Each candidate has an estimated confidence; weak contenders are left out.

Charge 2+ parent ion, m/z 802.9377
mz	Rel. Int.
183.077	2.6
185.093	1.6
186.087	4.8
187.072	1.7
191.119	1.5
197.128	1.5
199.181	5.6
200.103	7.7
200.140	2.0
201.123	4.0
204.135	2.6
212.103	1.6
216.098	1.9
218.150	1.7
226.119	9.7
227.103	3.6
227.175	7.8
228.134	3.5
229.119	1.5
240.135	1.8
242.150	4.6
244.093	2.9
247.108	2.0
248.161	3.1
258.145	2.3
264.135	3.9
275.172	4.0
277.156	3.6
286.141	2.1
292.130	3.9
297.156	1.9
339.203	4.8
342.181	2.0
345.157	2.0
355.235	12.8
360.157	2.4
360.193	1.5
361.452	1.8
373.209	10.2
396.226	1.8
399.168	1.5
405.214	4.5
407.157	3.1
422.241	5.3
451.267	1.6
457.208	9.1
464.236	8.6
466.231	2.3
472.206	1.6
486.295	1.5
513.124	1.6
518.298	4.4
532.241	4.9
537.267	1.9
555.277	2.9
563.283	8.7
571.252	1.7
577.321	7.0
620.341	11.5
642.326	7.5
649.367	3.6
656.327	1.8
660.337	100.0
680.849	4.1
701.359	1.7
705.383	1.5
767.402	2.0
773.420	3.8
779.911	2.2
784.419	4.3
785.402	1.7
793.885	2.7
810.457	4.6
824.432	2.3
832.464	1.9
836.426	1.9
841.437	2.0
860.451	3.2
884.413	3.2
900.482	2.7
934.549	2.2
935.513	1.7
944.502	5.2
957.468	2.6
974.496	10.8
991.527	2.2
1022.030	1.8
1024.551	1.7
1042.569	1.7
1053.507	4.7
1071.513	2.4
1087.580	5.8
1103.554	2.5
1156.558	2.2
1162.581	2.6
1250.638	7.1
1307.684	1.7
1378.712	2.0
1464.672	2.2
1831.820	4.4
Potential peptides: {"ILQYLNSIPPFDGK": "high"}
Molecular formula: C76H117N17O21 | Precursor error: -0.1 ppm | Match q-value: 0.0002 | Protein's organism: Saccharomyces cerevisiae | Measured neutral mass: 1603.861 Da | Stretches of unproven order: F11-D12, G13-K14
Explained peaks: a2+ = 199.18, LN-CO internal = 200.14, SI internal = 201.12, y2+ = 204.14, b2+ = 227.18, LN internal = 228.13, LQ internal = 242.15, QY-CO internal = 264.14, YL internal = 277.16, QY internal = 292.13, PPF internal = 342.18, b3+ = 355.24, PFD internal = 360.16, LQY internal = 405.21, PPFD internal = 457.21, y4+ = 466.23, b4+ = 518.30, y5+ = 563.28, y6-H2O+ = 642.33, y6+ = 660.34, y12-H2O++ = 680.85, y7+ = 773.42, b7+ = 832.46, y8+ = 860.45, y9-NH3+ = 957.47, y9+ = 974.50, y10+ = 1087.58, y11+ = 1250.64, y12+ = 1378.71

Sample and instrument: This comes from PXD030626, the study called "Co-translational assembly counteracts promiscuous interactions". In terms of species, the sample is from Saccharomyces cerevisiae. Strep-Tactin affinity pull-down eluates reduced (TCEP), alkylated (IAA), S-trap tryptic digestion, OASIS desalting; nano-LC C18 (50 cm) 90 min gradient, data-dependent HCD on Orbitrap Fusion Lumos. Experimental condition: material: affinity pull-down eluate. The proteins were cleaved with trypsin. The data come from Orbitrap Fusion Lumos. Where isotope peaks gave a fragment's charge, it was converted to its singly charged m/z.